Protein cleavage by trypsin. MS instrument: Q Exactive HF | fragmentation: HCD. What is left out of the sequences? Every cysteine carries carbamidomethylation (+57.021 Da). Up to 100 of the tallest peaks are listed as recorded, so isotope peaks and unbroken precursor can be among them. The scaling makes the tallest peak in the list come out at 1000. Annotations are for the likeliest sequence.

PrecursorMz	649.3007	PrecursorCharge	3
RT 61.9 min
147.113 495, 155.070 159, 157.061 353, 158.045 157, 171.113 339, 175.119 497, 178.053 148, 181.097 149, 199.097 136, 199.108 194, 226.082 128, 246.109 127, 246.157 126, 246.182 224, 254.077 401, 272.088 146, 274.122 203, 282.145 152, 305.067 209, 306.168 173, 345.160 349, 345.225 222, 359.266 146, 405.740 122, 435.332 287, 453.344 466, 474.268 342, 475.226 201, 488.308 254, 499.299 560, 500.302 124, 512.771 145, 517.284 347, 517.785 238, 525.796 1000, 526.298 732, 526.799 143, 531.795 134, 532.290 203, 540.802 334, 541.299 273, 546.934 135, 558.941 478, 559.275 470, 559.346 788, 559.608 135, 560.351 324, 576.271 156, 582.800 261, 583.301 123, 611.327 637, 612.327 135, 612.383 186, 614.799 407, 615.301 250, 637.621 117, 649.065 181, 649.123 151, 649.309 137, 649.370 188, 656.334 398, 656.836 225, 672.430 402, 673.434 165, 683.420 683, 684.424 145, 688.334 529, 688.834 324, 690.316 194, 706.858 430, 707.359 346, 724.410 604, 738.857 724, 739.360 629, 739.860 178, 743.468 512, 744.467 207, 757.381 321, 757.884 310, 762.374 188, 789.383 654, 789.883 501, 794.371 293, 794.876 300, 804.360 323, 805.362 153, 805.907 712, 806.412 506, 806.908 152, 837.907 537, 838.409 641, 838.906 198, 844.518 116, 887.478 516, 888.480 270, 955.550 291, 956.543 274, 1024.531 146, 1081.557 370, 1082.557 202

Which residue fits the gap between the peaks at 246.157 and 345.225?
Difference 99.068, in line with valine (V) (residue mass 99.068).

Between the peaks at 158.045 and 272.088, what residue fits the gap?
The interval measures 114.043 and matches asparagine (N), residue mass 114.043.

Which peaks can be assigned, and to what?
175.12 y1, 246.16 y2, 345.23 y3, 474.27 y4, 611.33 y5, 306.17 y5++, 724.41 y6, 887.48 y7, 1024.53 y8, 512.77 y8++, 1081.56 y9, 614.80 y10++, 688.33 y11++, 738.86 y12++, 789.38 y13++, 837.91 y14++, 558.94 y14+++, 158.05 b1, 272.09 b2, 582.80 y10-CH4SO++, 656.33 y11-CH4SO++, 706.86 y12-CH4SO++, 757.38 y13-CH4SO++, 805.91 y14-CH4SO++, 254.08 b2-H2O, 559.28 y14+++ iso1, 559.61 y14+++ iso2, 583.30 y10-CH4SO++ iso1, 612.33 y5 iso1, 615.30 y10++ iso1, 656.84 y11-CH4SO++ iso1, 688.83 y11++ iso1, 707.36 y12-CH4SO++ iso1, 739.36 y12++ iso1, 739.86 y12++ iso2, 757.88 y13-CH4SO++ iso1, 789.88 y13++ iso1, 806.41 y14-CH4SO++ iso1, 806.91 y14-CH4SO++ iso2, 838.41 y14++ iso1, 838.91 y14++ iso2, 888.48 y7 iso1, 1082.56 y9 iso1

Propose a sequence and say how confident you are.
(fo)-ENPTTFM(ox)GHYLHEVAR (85%)